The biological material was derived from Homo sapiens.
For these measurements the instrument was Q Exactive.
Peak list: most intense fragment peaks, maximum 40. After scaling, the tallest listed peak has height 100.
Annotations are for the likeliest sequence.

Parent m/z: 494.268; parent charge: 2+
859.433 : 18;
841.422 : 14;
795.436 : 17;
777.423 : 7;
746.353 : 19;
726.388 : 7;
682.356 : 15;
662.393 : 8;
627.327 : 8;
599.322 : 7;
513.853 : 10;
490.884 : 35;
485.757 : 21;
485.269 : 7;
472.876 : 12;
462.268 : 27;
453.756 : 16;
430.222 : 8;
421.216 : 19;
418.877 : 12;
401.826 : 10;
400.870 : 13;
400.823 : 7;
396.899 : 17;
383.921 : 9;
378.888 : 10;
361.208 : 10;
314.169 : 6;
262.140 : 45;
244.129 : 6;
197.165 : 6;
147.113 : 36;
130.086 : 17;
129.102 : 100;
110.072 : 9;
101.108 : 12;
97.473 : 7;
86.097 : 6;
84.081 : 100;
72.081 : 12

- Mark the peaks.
  147.11: y1 | 262.14: y2 | 361.21: y3 | 599.32: y5 | 746.35: y6 | 859.43: y7 | 430.22: y7²⁺ | 627.33: b5 | 314.17: b5²⁺ | 726.39: b6 | 841.42: b7 | 421.22: b7²⁺ | 129.10: y1-H2O | 130.09: y1-NH3 | 244.13: y2-H2O | 682.36: y6-CH4SO | 795.44: y7-CH4SO | 662.39: b6-CH4SO | 777.42: b7-CH4SO | 101.11: a1 | 462.27: p-CH4SO²⁺ | 485.27: p-H2O²⁺ | 485.76: p-NH3²⁺ | 72.08: immonium V | 84.08: immonium K-NH3 | 86.10: immonium L/I | 110.07: immonium H

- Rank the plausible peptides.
  KLM(+15.99)THVDK - 99%

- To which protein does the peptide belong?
  AP-3 complex subunit delta-1 (AP3D1, O14617), residues 379 to 386.

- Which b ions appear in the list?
  b5, b6 and b7.